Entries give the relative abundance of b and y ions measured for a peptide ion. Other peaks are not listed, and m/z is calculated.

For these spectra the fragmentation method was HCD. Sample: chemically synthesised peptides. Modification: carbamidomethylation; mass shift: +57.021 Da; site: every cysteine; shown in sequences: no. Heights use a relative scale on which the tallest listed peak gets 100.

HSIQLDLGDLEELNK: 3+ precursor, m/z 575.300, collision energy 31
{147.113, 83} <y1>
{225.098, 22} <b2>
{233.624, 12} <b4²⁺>
{261.156, 43} <y2>
{290.166, 22} <b5²⁺>
{338.182, 5} <b3>
{347.680, 6} <b6²⁺>
{374.240, 8} <y3>
{404.222, 5} <b7²⁺>
{459.232, 7} <y8²⁺>
{466.241, 30} <b4>
{503.282, 23} <y4>
{579.325, 31} <b5>
{611.309, 6} <b11²⁺>
{632.325, 36} <y5>
{694.352, 100} <b6>
{745.409, 33} <y6>
{807.436, 7} <b7>
{860.436, 11} <y7>
{917.457, 33} <y8>
{979.484, 33} <b9>

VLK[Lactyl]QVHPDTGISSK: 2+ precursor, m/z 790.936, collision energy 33
{147.113, 13} <y1>
{213.160, 9} <b2>
{234.145, 21} <y2>
{321.177, 34} <y3>
{402.709, 2} <y8²⁺>
{413.276, 38} <b3>
{434.261, 4} <y4>
{491.282, 6} <y5>
{541.334, 19} <b4>
{574.309, 4} <b10²⁺>
{584.801, 2} <y11²⁺>
{592.330, 25} <y6>
{640.403, 15} <b5>
{684.859, 27} <y12²⁺>
{707.357, 12} <y7>
{741.402, 12} <y13²⁺>
{777.462, 23} <b6>
{804.410, 100} <y8>
{941.469, 44} <y9>
{989.541, 7} <b8>
{1040.537, 19} <y10>
{1090.589, 2} <b9>
{1147.611, 7} <b10>
{1168.596, 17} <y11>
{1260.695, 8} <b11>
{1347.727, 4} <b12>
{1368.712, 13} <y12>
{1434.759, 3} <b13>

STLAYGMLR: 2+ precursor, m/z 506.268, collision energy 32
{175.119, 27} <y1>
{189.087, 35} <b2>
{288.203, 16} <y2>
{302.171, 22} <b3>
{320.168, 6} <y5²⁺>
{373.208, 10} <b4>
{412.228, 2} <y7²⁺>
{419.243, 3} <y3>
{462.752, 1} <y8²⁺>
{476.265, 58} <y4>
{639.328, 100} <y5>
{710.365, 85} <y6>
{724.333, 1} <b7>
{823.449, 49} <y7>

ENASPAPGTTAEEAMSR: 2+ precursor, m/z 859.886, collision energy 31
{175.119, 17} <y1>
{244.093, 27} <b2>
{262.151, 6} <y2>
{315.130, 33} <b3>
{393.191, 4} <y3>
{402.162, 15} <b4>
{464.229, 8} <y4>
{498.227, 1} <y9²⁺>
{499.215, 3} <b5>
{570.252, 8} <b6>
{575.264, 76} <y11²⁺>
{593.271, 8} <y5>
{610.782, 9} <y12²⁺>
{659.309, 18} <y13²⁺>
{667.305, 1} <b7>
{702.825, 5} <y14²⁺>
{722.314, 8} <y6>
{724.326, 1} <b8>
{793.351, 8} <y7>
{795.365, 1} <y16²⁺>
{894.399, 8} <y8>
{926.421, 1} <b10>
{995.446, 7} <y9>
{997.458, 2} <b11>
{1052.468, 12} <y10>
{1149.521, 100} <y11>
{1220.558, 13} <y12>
{1255.544, 1} <b13>
{1317.610, 74} <y13>
{1404.642, 9} <y14>
{1457.621, 1} <b15>
{1475.679, 2} <y15>